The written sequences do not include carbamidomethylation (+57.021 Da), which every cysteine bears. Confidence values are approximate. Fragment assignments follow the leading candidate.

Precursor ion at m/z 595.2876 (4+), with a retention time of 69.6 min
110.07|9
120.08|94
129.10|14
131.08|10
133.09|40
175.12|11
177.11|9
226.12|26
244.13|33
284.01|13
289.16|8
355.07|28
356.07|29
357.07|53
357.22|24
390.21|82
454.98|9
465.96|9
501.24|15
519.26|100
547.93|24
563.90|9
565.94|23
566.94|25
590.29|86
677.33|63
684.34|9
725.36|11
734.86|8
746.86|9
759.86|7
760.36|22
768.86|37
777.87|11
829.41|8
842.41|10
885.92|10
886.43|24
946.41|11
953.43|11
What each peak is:
- immonium H, 110.07
- immonium F, 120.08
- y1+, 175.12
- b2-H2O+, 226.12
- b2+, 244.13
- y2+, 289.16
- b3+, 357.22
- y3+, 390.21
- y4-H2O+, 501.24
- y4+, 519.26
- y5+, 590.29
- y6+, 677.33
- b13-H2O++, 725.36
- b14-H2O++, 768.86
- b14++, 777.87
- b15-H2O++, 842.41
- b16-H2O++, 885.92
- b8+, 946.41
Candidates:
1) DKISEEEDLHLGTSFSAETNR: almost certain
Modifications: none
Formula: C99H156N28O40
Calculated monoisotopic mass: 2377.1034 Da
From protein: Splicing factor C9orf78 (C9orf78, Q9NZ63)
Neutral mass: 2377.121 Da

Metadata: The material is from Homo sapiens. Proteins were subjected to digestion with trypsin. Fragmented by HCD.